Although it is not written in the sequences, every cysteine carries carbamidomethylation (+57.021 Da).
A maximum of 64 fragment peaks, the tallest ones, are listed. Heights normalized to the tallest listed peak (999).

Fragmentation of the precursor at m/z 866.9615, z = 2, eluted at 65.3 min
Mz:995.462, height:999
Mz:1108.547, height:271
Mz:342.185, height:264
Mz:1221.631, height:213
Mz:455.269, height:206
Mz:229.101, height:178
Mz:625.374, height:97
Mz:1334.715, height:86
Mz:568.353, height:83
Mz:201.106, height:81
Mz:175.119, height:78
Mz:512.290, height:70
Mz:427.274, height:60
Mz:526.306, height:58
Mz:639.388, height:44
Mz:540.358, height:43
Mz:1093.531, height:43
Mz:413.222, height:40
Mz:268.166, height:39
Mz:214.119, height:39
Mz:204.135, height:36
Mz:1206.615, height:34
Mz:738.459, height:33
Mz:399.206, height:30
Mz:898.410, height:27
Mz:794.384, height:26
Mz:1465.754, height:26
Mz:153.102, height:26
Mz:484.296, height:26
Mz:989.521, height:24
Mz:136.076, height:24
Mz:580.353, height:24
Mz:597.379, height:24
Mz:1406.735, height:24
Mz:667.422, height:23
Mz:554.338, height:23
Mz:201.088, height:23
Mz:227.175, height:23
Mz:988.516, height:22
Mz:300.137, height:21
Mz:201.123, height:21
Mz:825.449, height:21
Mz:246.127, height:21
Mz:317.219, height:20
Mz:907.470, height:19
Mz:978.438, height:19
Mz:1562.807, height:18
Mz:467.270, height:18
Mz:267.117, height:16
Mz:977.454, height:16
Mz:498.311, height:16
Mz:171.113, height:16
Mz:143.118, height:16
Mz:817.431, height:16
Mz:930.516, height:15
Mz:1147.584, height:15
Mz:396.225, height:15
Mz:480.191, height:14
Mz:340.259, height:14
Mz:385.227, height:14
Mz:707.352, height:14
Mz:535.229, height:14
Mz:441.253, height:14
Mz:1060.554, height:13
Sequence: VAPMLLLPSYLNMDR [99%]
PTMs: none
Chemical formula: C78H129N19O21S2
Calculated monoisotopic mass: 1731.9052 Da
Precursor mass error: +1.9 ppm
Matched intensity: 79%
Bond coverage: 10 of 14
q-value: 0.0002
Taxon: Synechocystis sp.
Measured neutral mass: 1731.908 Da
Stretches of unproven order: S9-L11, N12-D14
Assigned peaks: imm. Y = 136.08, a2 = 143.12, b2-18 = 153.10, b2 = 171.11, y1 = 175.12, PM-28 internal = 201.11, LL internal = 227.18, PM internal = 229.10, b3 = 268.17, APM internal = 300.14, LLL internal = 340.26, PML internal = 342.19, b4 = 399.21, APML internal = 413.22, PMLL internal = 455.27, a5 = 484.30, b5 = 512.29, y4 = 535.23, PMLLL internal = 568.35, a6 = 597.38, b6 = 625.37, b7 = 738.46, y14^2 = 817.43, y7 = 898.41, y8-18 = 977.45, y8-17 = 978.44, y8 = 995.46, y9 = 1108.55, y10 = 1221.63, y11 = 1334.72, y12 = 1465.75, y13 = 1562.81

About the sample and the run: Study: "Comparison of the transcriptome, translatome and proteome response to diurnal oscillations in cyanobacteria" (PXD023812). Sample origin: Synechocystis sp. PCC 6803 substr. GT-I. Recorded for this sample: strain: PCC 6803 substrain GT-I; material: cells; medium: BG-11; setting: turbidostat photobioreactor, artificial day-night light regime, 7% CO2. The protein sample was treated with trypsin for digestion. The measurements used Q Exactive HF as the mass spectrometer and HCD for fragmentation.